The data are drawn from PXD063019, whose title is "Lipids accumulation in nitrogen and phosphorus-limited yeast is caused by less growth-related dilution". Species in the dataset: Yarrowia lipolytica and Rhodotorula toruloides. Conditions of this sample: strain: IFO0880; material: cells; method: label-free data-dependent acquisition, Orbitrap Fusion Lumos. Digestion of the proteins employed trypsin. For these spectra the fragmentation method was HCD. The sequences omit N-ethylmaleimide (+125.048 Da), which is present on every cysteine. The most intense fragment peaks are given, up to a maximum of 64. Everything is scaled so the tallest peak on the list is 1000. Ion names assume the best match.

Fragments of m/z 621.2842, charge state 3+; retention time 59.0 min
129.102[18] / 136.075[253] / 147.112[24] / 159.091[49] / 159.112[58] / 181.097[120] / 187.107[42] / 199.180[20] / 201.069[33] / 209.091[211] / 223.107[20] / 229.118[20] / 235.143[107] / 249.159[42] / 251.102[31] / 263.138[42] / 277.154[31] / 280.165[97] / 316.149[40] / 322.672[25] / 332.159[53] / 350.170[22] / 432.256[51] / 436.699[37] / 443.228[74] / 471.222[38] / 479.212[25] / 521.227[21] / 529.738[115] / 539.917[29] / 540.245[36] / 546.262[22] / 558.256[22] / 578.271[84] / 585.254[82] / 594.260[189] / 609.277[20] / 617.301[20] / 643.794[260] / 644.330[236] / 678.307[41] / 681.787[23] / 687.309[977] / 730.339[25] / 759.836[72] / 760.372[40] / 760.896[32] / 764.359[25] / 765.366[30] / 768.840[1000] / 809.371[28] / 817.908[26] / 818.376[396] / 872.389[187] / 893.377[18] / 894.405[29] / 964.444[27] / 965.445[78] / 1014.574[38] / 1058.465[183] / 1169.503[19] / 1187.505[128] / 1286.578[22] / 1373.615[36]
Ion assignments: 129.10 y1-H2O | 136.08 imm. Y | 147.11 y1 | 159.09 imm. W | 159.11 int SV-CO | 187.11 int SV | 209.09 b2-H2O | 223.11 int YS-CO | 229.12 int VE | 235.14 int VY-CO | 251.10 int YS | 263.14 int VY | 316.15 int SVE | 322.67 y5 2+ | 332.16 int VYS-H2O | 350.17 int VYS | 432.26 y3 | 436.70 y6 2+ | 471.22 b4-H2O | 479.21 int YSVE | 521.23 y7-NH3 2+ | 529.74 y7 2+ | 558.26 b5-H2O | 578.27 y13 3+ | 585.25 y8-H2O 2+ | 594.26 y8 2+ | 643.79 y9 2+ | 644.33 y5 | 678.31 y10-H2O 2+ | 687.31 y10 2+ | 759.84 y11-H2O 2+ | 768.84 y11 2+ | 809.37 y12-H2O 2+ | 818.38 y12 2+ | 872.39 y6 | 1058.47 y7 | 1169.50 y8-H2O | 1187.51 y8 | 1286.58 y9 | 1373.62 y10
Call: EPVYSVEWCPDREK
Conf.: firm
Formula: C83H120N20O27S; Error: -2.4 ppm; Cleavages seen: 11 of 13; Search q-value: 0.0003; Measured neutral mass: 1860.831 Da; Order taken from the database: P10-D11, R12-E13